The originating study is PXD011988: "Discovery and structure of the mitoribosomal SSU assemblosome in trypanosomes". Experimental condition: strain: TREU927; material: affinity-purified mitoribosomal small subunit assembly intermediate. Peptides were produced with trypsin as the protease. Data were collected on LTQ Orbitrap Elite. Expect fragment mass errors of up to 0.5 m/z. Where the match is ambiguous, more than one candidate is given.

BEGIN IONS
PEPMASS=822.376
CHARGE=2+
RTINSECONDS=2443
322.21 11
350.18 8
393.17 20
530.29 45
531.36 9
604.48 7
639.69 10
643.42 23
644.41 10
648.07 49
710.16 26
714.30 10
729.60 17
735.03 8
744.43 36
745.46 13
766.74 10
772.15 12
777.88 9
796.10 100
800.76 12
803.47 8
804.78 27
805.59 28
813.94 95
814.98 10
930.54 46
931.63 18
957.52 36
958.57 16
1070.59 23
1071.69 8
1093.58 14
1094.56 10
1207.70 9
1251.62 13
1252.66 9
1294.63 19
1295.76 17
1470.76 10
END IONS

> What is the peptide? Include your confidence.
WYSNYWTLHSMR
Confidence: confident, 99%
Lower-ranked matches: n/a

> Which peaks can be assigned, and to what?
a2 at 322.21, b2 at 350.18, y3 at 393.17, y4 at 530.29, y4 M+1 at 531.36, y9(2+) at 604.48, y5 at 643.42, y5 M+1 at 644.41, y10(2+) at 648.07, b5 at 714.30, y11(2+) at 729.60, y6 at 744.43, y6 M+1 at 745.46, y7 at 930.54, y7 M+1 at 931.63, y8 at 1093.58, y8 M+1 at 1094.56, y9 at 1207.70, b9 at 1251.62, b9 M+1 at 1252.66, y10 at 1294.63, y10 M+1 at 1295.76